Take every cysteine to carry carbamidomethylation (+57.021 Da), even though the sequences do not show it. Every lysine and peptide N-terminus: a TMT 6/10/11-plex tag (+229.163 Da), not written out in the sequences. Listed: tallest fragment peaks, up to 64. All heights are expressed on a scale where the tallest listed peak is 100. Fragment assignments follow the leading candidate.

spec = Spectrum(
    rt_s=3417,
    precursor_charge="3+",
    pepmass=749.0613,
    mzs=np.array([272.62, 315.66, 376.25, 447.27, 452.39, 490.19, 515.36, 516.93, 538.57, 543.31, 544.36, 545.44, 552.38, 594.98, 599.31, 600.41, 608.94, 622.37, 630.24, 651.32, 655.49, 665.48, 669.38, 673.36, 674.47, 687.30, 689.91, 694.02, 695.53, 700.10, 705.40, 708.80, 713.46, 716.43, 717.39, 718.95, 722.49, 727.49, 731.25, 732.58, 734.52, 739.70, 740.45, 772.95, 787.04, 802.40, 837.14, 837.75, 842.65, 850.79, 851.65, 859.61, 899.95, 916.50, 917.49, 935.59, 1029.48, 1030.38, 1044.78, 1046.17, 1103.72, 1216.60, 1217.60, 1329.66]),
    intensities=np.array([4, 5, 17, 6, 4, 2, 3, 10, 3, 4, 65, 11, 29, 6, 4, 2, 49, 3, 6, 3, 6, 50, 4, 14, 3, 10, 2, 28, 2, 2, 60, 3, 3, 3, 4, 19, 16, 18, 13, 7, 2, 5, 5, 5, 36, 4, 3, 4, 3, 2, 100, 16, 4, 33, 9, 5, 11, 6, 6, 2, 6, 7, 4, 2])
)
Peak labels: 376.25 is y1 +K; 447.27 is y2 +A; 544.36 is y3 +P; 673.36 is y4 +E; 802.40 is y5 +E; 859.61 is y6 +G; 916.50 is y7 +G; 1029.48 is y8 +L; 630.24 is b3 +RED; 315.66 is b3(2+); 687.30 is b4 +G; 452.39 is b6(2+) +SE; 516.93 is b7(2+) +E; 552.38 is b8(2+) +A; 1216.60 is b9 +I; 608.94 is b9(2+); 1329.66 is b10 +L; 665.48 is b10(2+); 694.02 is b11(2+) +G; 722.49 is b12(2+) +G; 787.04 is b13(2+) +E; 851.65 is b14(2+) +E; 899.95 is b15(2+) +P; 935.59 is b16(2+) +A; 655.49 is y4-18; 727.49 is y12-18(2+); 669.38 is b4-18; 545.44 is y3 M+1; 674.47 is y4 M+1; 917.49 is y7 M+1; 1030.38 is y8 M+1; 1217.60 is b9 M+1
Peptide matches:
  REDGSEEAILGGEEPAK [very high]
Molecular formula: C89[13C]8H159N23[15N]2O35; Theoretical neutral mass: 2244.1640 Da; Precursor error: -0.8 ppm; Share of listed intensity explained: 75%; Bonds covered: 13 of 16; From protein: Glutamate-rich protein 3 (ERICH3, Q5RHP9); Order not fixed by the main ion series: R1-D3, S5-E6

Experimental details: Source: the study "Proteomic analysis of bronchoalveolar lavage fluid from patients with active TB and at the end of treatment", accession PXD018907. Species of origin: Homo sapiens. BALF supernatant filtered, concentrated, albumin/IgG depleted, acetone precipitated, FASP trypsin digestion, TMT 10-plex labelling, pooled, C18 StageTip high-pH fractionation (10 fractions); nanoLC C18, Orbitrap Fusion Lumos, positive DDA SPS-MS3. The sample: material: bronchoalveolar lavage fluid supernatant; mixed groups: active TB pretreatment and end of treatment in one TMT set; extract: albumin and IgG depleted, C18 StageTip fractionated peptides; fraction: fraction 1. Cleaved with trypsin. Instrument used: Orbitrap Fusion Lumos. Fragmentation used: CID. The fragment scans are low resolution (about ±0.5 m/z).